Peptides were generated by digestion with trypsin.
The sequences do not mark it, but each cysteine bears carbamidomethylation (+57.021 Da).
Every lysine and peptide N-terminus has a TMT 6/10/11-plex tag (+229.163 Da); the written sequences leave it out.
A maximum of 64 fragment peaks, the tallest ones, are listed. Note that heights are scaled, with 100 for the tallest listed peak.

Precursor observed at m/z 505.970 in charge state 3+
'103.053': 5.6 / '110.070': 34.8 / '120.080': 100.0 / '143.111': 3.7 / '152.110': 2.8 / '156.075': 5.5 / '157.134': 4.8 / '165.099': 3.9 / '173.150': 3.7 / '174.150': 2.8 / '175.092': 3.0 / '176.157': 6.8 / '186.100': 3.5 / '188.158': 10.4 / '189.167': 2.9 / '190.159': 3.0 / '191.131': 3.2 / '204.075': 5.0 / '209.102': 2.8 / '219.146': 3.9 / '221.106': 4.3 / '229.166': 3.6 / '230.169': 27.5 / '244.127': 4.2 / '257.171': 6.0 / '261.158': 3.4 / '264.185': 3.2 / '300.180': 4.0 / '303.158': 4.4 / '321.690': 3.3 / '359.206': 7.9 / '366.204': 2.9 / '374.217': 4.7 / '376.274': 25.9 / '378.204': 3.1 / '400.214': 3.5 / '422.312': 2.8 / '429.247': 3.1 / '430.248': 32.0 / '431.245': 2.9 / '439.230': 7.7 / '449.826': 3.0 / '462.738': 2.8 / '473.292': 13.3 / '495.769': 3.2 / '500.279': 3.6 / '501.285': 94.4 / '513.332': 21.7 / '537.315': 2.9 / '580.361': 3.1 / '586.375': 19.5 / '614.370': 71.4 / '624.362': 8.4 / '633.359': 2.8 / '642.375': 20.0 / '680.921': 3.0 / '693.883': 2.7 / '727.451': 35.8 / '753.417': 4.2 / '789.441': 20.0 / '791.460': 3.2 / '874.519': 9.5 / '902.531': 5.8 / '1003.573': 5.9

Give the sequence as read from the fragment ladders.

The neutral mass calculated from the precursor m/z 505.970 and charge 3+ is 1514.888 Da.

y ladder (C-terminus first), start = water + proton (19.018):
y1 376.274: +357.256 = K(+229.16)
y2 513.332: +137.058 = H
y3 642.375: +129.043 = E
y4 789.441: +147.066 = F
y5 902.531: +113.090 = L/I
Difference between MH+ and the last y ion: 613.36 = residues left unassigned

Stepping through the b ions from the N-terminus, beginning from a proton (1.007):
b2 430.248: +429.241 = perhaps A + E, after taking off the terminal +229.16 (order unknown)
b3 501.285: +71.037 = A
b4 614.370: +113.085 = L/I
b5 727.451: +113.081 = L/I
b6 874.519: +147.068 = F
b7 1003.573: +129.054 = E
Last b ion to whole peptide (MH+, less water): 494.31 = perhaps H + K(+229.16) (order unknown)

These singly charged ions give only part of the sequence: <gap 429.241>ALLFEHK. Read L as L or I.

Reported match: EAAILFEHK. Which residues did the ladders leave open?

429.241 Da is (tmt)-EA, whose residues add up to 429.243.
Its calculated mass is 1514.886 Da, and the precursor gives 1514.888.

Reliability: 0.99
Identified fragments: 120.080 = F immonium, 501.285 = b3, 614.370 = b4, 727.451 = b5, 110.070 = H immonium, 430.248 = b2, 230.169 = cleaved tag, 376.274 = y1, 513.332 = y2, 642.375 = y3, 789.441 = y4, 586.375 = a4, 473.292 = a3, 874.519 = b6, 624.362 = y3-H2O, 257.171 = y2++, 1003.573 = b7, 902.531 = y5, 261.158 = internal LF, 321.690 = y3++